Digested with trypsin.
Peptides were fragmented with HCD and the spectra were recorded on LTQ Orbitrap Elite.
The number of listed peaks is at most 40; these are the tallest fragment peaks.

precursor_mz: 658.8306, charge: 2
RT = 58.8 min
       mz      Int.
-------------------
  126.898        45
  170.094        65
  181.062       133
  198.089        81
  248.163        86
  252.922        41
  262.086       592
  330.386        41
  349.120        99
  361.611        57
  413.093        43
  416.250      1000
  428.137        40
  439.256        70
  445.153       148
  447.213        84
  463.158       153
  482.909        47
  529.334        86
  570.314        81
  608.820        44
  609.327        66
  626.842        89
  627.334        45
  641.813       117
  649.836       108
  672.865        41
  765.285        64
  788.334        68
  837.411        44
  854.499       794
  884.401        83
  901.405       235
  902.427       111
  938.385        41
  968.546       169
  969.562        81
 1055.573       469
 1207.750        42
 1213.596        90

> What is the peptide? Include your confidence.
* NM(+15.99)SNPK(+100.02)IPATK, 99%

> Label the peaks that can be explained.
{"248.163": "y_2", "416.250": "y_4", "529.334": "y_5", "854.499": "y_7", "968.546": "y_8", "1055.573": "y_9", "262.086": "b_2", "349.120": "b_3", "463.158": "b_4", "788.334": "b_6", "901.405": "b_7", "198.089": "b_2-CH4SO", "445.153": "b_4-H2O", "837.411": "b_7-CH4SO", "649.836": "precursor-H2O++", "439.256": "int(PK(+100.02)I)"}